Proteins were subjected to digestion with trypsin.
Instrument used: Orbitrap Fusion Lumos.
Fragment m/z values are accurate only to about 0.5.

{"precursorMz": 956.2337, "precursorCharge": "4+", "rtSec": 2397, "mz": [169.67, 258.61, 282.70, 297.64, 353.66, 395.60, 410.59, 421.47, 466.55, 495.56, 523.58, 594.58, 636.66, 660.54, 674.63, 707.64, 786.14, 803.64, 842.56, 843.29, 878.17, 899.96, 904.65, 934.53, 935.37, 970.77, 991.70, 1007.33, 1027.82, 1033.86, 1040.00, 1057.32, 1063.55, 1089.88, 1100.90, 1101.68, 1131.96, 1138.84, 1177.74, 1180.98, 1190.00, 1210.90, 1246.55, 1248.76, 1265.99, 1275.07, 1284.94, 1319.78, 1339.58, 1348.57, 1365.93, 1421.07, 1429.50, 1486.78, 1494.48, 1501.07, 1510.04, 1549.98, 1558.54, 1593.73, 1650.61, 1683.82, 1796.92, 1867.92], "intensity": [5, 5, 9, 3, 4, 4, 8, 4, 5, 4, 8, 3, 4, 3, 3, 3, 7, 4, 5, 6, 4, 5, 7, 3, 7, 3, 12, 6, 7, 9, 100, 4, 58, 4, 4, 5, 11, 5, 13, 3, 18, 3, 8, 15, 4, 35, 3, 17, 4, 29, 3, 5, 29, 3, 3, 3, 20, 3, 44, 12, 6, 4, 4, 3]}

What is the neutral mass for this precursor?
3820.906 Da, i.e. (m/z − 1.00728) × 4.

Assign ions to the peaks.
y5+ 674.63
y6+ +E 803.64
y7+ +T 904.65
y8+ +S 991.70
y10+ +DA 1177.74
y11+ +A 1248.76
y12+ +A 1319.78
y12++ 660.54
y20++ 1131.96
y21++ +D 1190.00
y22++ +I 1246.55
y23++ +G 1275.07
y24++ +F 1348.57
y26++ +C(+57.02)Y 1510.04
y27++ +P 1558.54
y28++ +A 1593.73
y29++ +I 1650.61
b6+ 523.58
b7+ +I 636.66
b8+ +A 707.64
y23-H2O++ 1265.99
a6+ 495.56

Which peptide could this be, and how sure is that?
{"IGAPAIIAPC(+57.02)YFGIDMATREELIAADASTEEIREK": "99%"}

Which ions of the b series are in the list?
b6, b7 and b8.